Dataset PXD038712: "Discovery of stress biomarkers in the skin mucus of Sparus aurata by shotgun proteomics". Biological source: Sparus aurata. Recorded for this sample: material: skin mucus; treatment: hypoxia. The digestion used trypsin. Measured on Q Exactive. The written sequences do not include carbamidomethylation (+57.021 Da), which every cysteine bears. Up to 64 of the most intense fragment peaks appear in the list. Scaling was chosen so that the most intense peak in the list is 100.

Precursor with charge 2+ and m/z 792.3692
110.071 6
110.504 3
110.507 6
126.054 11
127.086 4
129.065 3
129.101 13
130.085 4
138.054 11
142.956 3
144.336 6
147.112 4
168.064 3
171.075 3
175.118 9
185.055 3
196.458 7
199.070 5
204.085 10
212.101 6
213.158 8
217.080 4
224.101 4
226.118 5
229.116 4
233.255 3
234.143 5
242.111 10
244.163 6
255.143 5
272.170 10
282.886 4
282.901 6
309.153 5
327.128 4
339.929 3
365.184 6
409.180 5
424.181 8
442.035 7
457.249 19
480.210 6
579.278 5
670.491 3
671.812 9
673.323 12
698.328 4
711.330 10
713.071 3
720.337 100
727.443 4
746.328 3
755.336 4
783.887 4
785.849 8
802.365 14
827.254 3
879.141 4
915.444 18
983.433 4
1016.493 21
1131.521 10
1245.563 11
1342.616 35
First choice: SGPPNDTLETDANPR
Est. probability: 99%
Theoretical neutral mass: 1582.7223 Da
Explained intensity: 60%
Bonds covered: 11 of 14
Protein: Caspase 7, apoptosis-related cysteine peptidase (CASP7, A0A671X276)
Location: 207-221
Measured neutral mass: 1582.724 Da
Termini: one end was not made by the enzyme
Ion assignments:
  175.118 y1+
  199.070 internal DT-H2O
  212.101 internal PN
  217.080 internal DT
  224.101 b3-H2O+
  242.111 b3+
  255.143 y2-NH3+
  272.170 y2+
  309.153 internal PPN
  327.128 internal PND
  424.181 internal PPND
  457.249 y4+
  671.812 y12++
  673.323 y6+
  711.330 y13-H2O++
  720.337 y13++
  802.365 y7+
  915.444 y8+
  1016.493 y9+
  1131.521 y10+
  1245.563 y11+
  1342.616 y12+